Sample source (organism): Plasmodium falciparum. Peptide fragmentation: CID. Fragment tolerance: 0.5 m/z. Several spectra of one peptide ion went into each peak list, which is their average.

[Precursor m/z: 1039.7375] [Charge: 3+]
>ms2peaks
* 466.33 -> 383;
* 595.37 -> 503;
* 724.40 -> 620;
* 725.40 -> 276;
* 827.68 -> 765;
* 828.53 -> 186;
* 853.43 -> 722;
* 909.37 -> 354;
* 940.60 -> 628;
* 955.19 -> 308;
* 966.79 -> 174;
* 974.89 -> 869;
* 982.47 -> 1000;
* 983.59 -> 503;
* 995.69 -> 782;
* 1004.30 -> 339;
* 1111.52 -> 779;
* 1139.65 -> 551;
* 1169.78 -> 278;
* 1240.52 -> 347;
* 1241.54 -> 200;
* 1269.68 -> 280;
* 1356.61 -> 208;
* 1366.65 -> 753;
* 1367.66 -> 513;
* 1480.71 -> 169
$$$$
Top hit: KIIES[+79.9663]EEETNINS[+79.9663]DDEEEEEEYQR
Estimated confidence: 0.70
Also possible: KIIES[+79.9663]EEET[+79.9663]NINSDDEEEEEEYQR, probability 0.15; KIIESEEET[+79.9663]NINS[+79.9663]DDEEEEEEYQR, probability 0.15
Localization is not certain.
Explained peaks (first sequence): 466.33 y3, 595.37 y4, 724.40 y5, 725.40 y5 M+1, 853.43 y6, 909.37 b7, 940.60 b8-H3PO4, 955.19 b16-H3PO4 2+, 982.47 y7, 983.59 y7 M+1, 1004.30 b16 2+, 1111.52 y8, 1139.65 b9, 1169.78 y18 2+, 1240.52 y9, 1241.54 y9 M+1, 1366.65 b11, 1367.66 b11 M+1, 1480.71 b12